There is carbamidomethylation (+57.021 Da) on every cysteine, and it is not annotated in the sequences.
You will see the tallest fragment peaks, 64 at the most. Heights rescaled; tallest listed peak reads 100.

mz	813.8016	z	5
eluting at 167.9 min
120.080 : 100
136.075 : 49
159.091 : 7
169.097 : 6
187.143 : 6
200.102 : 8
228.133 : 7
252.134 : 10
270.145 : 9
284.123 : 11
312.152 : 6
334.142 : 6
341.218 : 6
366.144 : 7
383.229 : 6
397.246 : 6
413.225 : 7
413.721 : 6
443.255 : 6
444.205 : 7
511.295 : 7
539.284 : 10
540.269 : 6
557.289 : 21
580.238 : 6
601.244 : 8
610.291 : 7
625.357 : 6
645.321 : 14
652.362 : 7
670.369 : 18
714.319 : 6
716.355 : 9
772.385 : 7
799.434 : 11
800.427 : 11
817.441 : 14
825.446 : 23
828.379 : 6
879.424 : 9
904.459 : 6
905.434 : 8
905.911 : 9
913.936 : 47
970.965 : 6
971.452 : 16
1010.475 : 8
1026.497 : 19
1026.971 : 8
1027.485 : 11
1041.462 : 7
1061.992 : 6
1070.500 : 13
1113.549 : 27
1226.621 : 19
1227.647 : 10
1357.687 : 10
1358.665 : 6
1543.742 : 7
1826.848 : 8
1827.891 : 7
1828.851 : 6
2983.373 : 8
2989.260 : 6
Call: IDTINLFPATLFDAYMVAQNPGEWMLSCQNLNHLK
Chance of being right: 90%
Other candidates: none
Precursor error: +2.0 ppm
Share of listed intensity explained: 76%
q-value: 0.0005
Protein's organism: Homo sapiens
Residues whose order the peaks leave open: I1-I4, P8-A9, T10-V17, A18-Q19, P21-E23, C28-L31, H33-K35
Marked peaks:
- 120.080: immonium F
- 136.075: immonium Y
- 913.936: y(15)^2
- 1113.549: y(9)
- 557.289: b(5)
- 1026.497: y(8)
- 1226.621: y(10)
- 670.369: b(6)
- 645.321: PATLFD internal
- 817.441: b(7)
- 1070.500: y(18)^2
- 1027.485: y(26)^3
- 799.434: b(7)-H2O
- 800.427: b(7)-NH3
- 284.123: PGE internal
- 1357.687: y(11)
- 539.284: b(5)-H2O
- 252.134: PAT-H2O internal
- 270.145: PAT internal
- 601.244: PGEWM internal
- 905.434: y(15)-NH3^2
- 1826.848: y(15)
- 200.102: AQ internal
- 772.385: y(12)^2
- 228.133: IN internal
- 652.362: b(6)-H2O
- 1543.742: y(12)
- 511.295: y(4)
- 366.144: AYM internal
- 159.091: immonium W
- 444.205: DTIN internal
- 341.218: INL internal
- 970.965: y(16)^2
- 714.319: PGEWML internal
- 1061.992: y(18)-NH3^2
- 540.269: b(5)-NH3
- 443.255: b(4)
- 828.379: y(13)-NH3^2
- 383.229: PATL internal
- 169.097: PA internal
- 312.152: b(3)-H2O
- 397.246: y(3)

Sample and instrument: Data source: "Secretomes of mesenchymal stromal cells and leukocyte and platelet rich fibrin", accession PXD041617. Organism of origin: Homo sapiens. Protease for the digest: trypsin. These are HCD spectra acquired on LTQ Orbitrap Elite.